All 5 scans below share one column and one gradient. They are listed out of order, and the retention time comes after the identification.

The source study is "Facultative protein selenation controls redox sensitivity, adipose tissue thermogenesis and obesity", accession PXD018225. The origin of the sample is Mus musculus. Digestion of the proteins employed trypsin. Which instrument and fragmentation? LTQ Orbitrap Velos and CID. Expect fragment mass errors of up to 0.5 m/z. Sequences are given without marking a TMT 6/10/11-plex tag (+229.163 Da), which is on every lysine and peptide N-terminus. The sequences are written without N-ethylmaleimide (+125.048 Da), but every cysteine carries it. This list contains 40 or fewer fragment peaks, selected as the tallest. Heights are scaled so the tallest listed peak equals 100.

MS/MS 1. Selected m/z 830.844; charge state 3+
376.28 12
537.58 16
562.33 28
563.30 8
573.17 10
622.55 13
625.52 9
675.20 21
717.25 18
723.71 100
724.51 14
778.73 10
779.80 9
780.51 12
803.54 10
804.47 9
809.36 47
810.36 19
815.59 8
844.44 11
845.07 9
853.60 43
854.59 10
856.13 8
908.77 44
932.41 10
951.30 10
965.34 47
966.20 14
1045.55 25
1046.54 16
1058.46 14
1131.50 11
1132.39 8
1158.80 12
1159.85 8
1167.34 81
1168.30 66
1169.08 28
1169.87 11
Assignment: KKEAVSDLEQLWK
How sure: 0.99
Fragment matches:
723.71 → b7++
965.34 → b11++
908.77 → b10++
562.33 → y2+
1045.55 → y6+
675.20 → y3+
537.58 → b3++
1046.54 → y6+ iso1
1058.46 → b12++
622.55 → b5++
376.28 → y1+
844.44 → b9++
803.54 → y4+
932.41 → y5+
573.17 → b4++
563.30 → y2+ iso1
RT: 49.1 min

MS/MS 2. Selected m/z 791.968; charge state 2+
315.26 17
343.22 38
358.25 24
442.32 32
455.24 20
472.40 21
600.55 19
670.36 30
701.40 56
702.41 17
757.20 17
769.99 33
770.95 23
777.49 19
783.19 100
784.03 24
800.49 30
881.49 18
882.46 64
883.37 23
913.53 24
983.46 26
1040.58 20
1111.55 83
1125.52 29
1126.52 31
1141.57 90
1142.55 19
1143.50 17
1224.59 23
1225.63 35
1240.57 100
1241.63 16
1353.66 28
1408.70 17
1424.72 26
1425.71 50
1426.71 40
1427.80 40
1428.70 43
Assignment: LVCLVTGAPSIR
How sure: 0.99
Fragment matches:
1240.57 → y11+
783.19 → precursor-H2O++
1141.57 → y10+
1111.55 → b8+
882.46 → b5+
701.40 → y7+
343.22 → b1+
442.32 → b2+
670.36 → b3+
800.49 → y8+
983.46 → b6+
358.25 → y3-NH3+
913.53 → y9+
883.37 → b5+ iso1
472.40 → y4+
455.24 → y4-NH3+
1040.58 → b7+
1142.55 → y10+ iso1
702.41 → y7+ iso1
1408.70 → b11+
315.26 → a1+
1241.63 → y11+ iso1
RT: 77.6 min

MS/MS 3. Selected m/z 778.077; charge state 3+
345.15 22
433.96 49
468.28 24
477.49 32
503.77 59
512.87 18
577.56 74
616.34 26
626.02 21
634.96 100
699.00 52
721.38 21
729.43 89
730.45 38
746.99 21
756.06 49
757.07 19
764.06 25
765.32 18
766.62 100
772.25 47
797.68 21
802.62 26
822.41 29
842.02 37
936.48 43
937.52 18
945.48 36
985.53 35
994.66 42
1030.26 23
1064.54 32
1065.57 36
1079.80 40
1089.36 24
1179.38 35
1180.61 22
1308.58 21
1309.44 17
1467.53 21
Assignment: ATTLLHSAEDQNTYNVAVR
How sure: 0.99
Fragment matches:
634.96 → b10++
729.43 → b5+
577.56 → b9++
699.00 → b11++
433.96 → b6++
756.06 → b12++
772.25 → precursor-H2O+++
936.48 → y8+
994.66 → b16++
1079.80 → b18++
730.45 → b5+ iso1
985.53 → b16-H2O++
1064.54 → y9+
477.49 → b7++
822.41 → y7+
802.62 → y14++
616.34 → b4+
1030.26 → b17++
345.15 → y3+
721.38 → y6+
746.99 → b12-H2O++
1308.58 → y11+
797.68 → b13-H2O++ or b13-NH3++
626.02 → b10-H2O++
937.52 → y8+ iso1
512.87 → b8++
1309.44 → y11+ iso1
RT: 31.7 min

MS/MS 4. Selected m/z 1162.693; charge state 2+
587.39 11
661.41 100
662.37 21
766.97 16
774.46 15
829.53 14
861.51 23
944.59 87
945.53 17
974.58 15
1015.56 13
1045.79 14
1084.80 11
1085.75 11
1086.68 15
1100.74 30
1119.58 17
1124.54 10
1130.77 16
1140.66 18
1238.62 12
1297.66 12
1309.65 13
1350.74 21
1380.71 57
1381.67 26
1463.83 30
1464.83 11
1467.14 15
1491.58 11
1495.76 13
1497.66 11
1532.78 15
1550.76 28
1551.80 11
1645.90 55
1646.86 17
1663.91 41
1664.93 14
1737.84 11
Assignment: KLEDAATYLSLPSTK
How sure: 0.99
Fragment matches:
661.41 → y4+
944.59 → b4+
1380.71 → y11+
1645.90 → b11-H2O+
1663.91 → b11+
1463.83 → b9+
1550.76 → b10+
1381.67 → y11+ iso1
861.51 → y6+
662.37 → y4+ iso1
1350.74 → b8+
1646.86 → b11-H2O+ iso1
945.53 → b4+ iso1
1119.58 → y8-H2O+
774.46 → y5+
1086.68 → b6+
1532.78 → b10-H2O+
974.58 → y7+
1664.93 → b11+ iso1
829.53 → b3+
1309.65 → y10+
1015.56 → b5+
1495.76 → y12+
1238.62 → y9+
1737.84 → y14+
587.39 → b1+
1464.83 → b9+ iso1
1551.80 → b10+ iso1
RT: 58.8 min

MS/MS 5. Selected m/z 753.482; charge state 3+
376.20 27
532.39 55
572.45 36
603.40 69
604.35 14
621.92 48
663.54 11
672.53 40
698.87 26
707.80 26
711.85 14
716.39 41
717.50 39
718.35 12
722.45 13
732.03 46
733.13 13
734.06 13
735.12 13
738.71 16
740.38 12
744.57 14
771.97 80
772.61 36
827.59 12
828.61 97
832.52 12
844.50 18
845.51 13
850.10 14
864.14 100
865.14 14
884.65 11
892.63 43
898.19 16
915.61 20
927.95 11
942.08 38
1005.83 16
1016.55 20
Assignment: KLPFQAVTAQLAGVK
How sure: 0.99
Fragment matches:
864.14 → b12++
828.61 → b11++
771.97 → b10++
603.40 → y4+
532.39 → y3+
621.92 → b7++
892.63 → b13++
716.39 → y5+
672.53 → a2+ or b8++
942.08 → b14++
572.45 → b6++
376.20 → y1+
707.80 → b9++
698.87 → b9-H2O++
1016.55 → y8+
915.61 → y7+
844.50 → y6+
604.35 → y4+ iso1
722.45 → y12-H2O++
663.54 → b8-H2O++
RT: 71.6 min